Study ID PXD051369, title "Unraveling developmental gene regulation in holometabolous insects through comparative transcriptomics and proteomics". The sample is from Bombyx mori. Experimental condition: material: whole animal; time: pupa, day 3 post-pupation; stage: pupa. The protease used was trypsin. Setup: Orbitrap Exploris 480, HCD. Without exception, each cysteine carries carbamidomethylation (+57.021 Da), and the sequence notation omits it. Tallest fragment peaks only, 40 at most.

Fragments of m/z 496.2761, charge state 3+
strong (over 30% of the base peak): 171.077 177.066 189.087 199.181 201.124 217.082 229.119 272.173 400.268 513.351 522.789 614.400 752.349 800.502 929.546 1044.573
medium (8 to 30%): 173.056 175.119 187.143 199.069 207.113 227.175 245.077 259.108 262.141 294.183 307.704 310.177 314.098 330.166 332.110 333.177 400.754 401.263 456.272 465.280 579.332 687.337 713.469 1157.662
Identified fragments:
  175.119 y1 +R
  272.173 y2 +P
  400.268 y3 +K
  513.351 y4 +I
  614.400 y5 +T
  307.704 y5²⁺
  713.469 y6 +V
  800.502 y7 +S
  400.754 y7²⁺
  929.546 y8 +E
  465.280 y8²⁺
  1044.573 y9 +D
  522.789 y9²⁺
  1157.662 y10 +I
  579.332 y10²⁺
  217.082 b2 +TD
  330.166 b3 +I
  456.272 y8-H2O²⁺
  199.069 b2-H2O
  189.087 a2
  199.181 int II-CO
  201.124 int VT
  227.175 int II
  229.119 int DI
  245.077 int DE
  314.098 int DES-H2O
  332.110 int DES
Peptide: TDIIDESVTIKPR (prob. 0.99)
Modifications: none | Calculated monoisotopic mass: 1485.8039 Da | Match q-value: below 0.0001 | From protein: KETTIN (Bmkettin, Q8T103) | Precursor neutral mass: 1485.806 Da | Order not fixed by the main ion series: T1-D2